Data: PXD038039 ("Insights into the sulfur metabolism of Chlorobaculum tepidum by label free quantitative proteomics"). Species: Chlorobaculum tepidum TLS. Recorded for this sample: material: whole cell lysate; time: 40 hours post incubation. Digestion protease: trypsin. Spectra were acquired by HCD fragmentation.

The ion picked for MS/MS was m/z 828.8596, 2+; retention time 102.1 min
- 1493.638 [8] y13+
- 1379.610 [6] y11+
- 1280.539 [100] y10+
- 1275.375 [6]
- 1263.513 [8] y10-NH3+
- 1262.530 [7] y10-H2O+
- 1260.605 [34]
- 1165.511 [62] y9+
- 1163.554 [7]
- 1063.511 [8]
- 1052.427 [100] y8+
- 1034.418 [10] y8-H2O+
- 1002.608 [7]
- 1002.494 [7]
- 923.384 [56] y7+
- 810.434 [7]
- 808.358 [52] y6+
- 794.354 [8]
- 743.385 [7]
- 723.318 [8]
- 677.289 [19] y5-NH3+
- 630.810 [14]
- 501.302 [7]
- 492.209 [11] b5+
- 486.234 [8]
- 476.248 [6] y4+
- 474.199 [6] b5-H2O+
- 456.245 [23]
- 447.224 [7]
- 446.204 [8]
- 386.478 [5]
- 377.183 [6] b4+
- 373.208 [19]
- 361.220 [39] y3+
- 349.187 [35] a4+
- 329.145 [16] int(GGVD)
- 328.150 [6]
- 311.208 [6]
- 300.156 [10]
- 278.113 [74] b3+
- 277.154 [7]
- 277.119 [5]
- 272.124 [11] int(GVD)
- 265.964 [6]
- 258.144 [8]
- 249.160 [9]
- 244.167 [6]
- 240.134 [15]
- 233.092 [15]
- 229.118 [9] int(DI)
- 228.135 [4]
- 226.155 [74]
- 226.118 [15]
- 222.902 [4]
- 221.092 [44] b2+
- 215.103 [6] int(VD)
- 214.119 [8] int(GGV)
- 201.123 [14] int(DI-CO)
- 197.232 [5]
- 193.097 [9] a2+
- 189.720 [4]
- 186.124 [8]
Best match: YGGVDIEDNW(diox)DSVR
Confidence in the match: 90%
Lower-ranked matches: -
Modified residues: dioxidation on W10
Chemical formula: C70H101N19O28
Mass error: -1.0 ppm
Bonds covered: 10 of 13
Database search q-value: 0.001
Protein match: Citrate lyase, subunit1 (CT1089, Q8KDG1)
Protein positions: 123-136
Species: Chlorobaculum tepidum
Precursor neutral mass: 1655.705 Da